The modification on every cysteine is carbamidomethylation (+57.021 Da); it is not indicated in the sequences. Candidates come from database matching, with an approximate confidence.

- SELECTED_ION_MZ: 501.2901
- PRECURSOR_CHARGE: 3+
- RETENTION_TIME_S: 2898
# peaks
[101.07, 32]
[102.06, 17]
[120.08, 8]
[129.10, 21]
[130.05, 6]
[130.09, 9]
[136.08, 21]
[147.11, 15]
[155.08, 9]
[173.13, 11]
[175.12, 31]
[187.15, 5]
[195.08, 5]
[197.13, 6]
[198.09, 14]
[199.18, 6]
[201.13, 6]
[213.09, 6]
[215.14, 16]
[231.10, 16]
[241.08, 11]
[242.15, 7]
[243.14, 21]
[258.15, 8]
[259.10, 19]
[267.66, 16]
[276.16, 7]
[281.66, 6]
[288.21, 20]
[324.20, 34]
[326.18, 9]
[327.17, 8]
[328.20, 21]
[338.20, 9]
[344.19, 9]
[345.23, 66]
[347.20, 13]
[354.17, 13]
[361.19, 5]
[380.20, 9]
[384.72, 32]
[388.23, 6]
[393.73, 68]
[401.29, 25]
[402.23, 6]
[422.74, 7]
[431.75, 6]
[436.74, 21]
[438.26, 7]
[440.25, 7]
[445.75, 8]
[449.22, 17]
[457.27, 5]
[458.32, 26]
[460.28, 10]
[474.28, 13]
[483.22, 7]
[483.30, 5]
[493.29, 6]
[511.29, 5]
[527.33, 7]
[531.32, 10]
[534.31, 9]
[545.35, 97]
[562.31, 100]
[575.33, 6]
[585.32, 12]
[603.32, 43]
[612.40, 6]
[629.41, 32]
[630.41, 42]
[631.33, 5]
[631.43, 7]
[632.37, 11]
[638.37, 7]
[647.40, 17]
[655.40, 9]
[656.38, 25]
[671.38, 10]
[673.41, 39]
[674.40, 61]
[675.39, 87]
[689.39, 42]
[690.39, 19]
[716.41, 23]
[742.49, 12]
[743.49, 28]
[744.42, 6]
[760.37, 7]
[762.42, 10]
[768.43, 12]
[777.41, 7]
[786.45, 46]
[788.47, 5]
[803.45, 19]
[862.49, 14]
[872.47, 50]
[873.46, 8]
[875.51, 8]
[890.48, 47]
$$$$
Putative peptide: KMTIELPGTALAEK
Confidence: confident, 99%
Alternatives: none in contention
PTMs: none | Theoretical neutral mass: 1500.8222 Da | Precursor error: +17.5 ppm | Bonds covered: 11 of 13 | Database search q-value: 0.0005 | Protein: Oxidoreductase (CKN69_08000, A0A7Z8G4S7) | Residues: 250-263 | Residues the ladder does not order: K1-T3
Peak identities: y8++ = 393.73, y8 = 786.45, b5 = 603.32, y7 = 689.39, y8-H2O++ = 384.72, b6 = 716.41, y1-H2O = 129.10, immonium E = 102.06, y1 = 147.11, b4 = 474.28, y3 = 347.20, b5-H2O = 585.32, y8-H2O = 768.43, y6 = 632.37, y5 = 531.32, y4 = 460.28, y7-H2O = 671.38, internal TIE-H2O = 326.18, internal TIE = 344.19, y1-NH3 = 130.09, y2-H2O = 258.15, y2 = 276.16, internal PGTAL = 440.25, a5 = 575.33, internal TIEL = 457.27, internal PGTALA = 511.29, b3 = 361.19

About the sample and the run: For digestion, trypsin was used. How were the spectra acquired? On Q Exactive HF-X, using HCD.